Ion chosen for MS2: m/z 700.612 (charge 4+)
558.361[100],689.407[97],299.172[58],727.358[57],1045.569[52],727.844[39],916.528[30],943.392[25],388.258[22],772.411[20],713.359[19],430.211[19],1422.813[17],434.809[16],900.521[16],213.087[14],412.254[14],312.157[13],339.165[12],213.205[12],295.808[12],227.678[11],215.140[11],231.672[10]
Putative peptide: LGQIVADAGHSFQEMAVEGGIMGIQIK (90%)
PTMs: none; Formula: C122H199N33O38S2; Calculated monoisotopic mass: 2798.4095 Da; From protein: P2X purinoceptor 4 (P2rx4, Q9JJX6); Neutral mass: 2798.419 Da
Explained peaks:
558.361[100] = y(5),689.407[97] = y(6),299.172[58] = b(3),727.358[57] = b(14)(2+),1045.569[52] = y(10),727.844[39] = ?,916.528[30] = y(9),943.392[25] = ?,388.258[22] = y(3),772.411[20] = ?,713.359[19] = ?,430.211[19] = internal-MGIQ,1422.813[17] = ?,434.809[16] = ?,900.521[16] = ?,213.087[14] = ?,412.254[14] = b(4),312.157[13] = ?,339.165[12] = ?,213.205[12] = ?,295.808[12] = ?,227.678[11] = ?,215.140[11] = ?,231.672[10] = ?

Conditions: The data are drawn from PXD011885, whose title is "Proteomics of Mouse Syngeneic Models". Source organism: Mus musculus. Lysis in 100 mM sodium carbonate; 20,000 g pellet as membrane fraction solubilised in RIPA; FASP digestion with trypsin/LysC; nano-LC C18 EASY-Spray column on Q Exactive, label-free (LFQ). Protein digestion was performed with trypsin. Setup: Q Exactive, HCD.